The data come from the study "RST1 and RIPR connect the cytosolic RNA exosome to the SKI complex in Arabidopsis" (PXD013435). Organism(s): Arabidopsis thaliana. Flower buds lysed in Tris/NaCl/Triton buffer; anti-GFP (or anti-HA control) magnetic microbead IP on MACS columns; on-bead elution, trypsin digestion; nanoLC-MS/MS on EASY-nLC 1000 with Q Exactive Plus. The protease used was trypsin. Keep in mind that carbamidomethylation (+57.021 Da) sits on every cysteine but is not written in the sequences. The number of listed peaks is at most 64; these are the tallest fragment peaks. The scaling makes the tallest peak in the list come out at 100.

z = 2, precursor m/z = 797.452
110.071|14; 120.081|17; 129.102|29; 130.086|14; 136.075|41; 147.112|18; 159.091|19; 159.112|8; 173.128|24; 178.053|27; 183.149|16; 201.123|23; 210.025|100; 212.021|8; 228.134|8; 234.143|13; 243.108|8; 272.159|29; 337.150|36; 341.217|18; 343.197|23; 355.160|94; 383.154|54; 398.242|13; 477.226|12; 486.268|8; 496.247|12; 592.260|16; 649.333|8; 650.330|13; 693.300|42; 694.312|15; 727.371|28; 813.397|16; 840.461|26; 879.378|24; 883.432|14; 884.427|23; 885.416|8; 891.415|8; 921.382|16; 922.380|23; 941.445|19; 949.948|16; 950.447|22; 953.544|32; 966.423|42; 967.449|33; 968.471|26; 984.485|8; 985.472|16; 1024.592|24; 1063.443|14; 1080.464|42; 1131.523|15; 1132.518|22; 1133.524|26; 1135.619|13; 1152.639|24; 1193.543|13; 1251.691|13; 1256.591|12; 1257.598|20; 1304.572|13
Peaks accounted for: 147.112 (y1); 341.217 (y3); 398.242 (y4); 727.371 (y7); 840.461 (y8); 953.544 (y9); 1024.592 (y10); 1152.639 (y11); 1251.691 (y12); 201.123 (b2); 272.159 (b3); 343.197 (b4); 129.102 (y1-18); 130.086 (y1-17); 1135.619 (y11-17); 173.128 (a2)
ID: SLAAVQALLSNQGPPK
Confidence: secure
Not ruled out: -
Explained intensity: 25%
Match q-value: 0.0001
Order not fixed by the main ion series: S1-L2, S10-Q12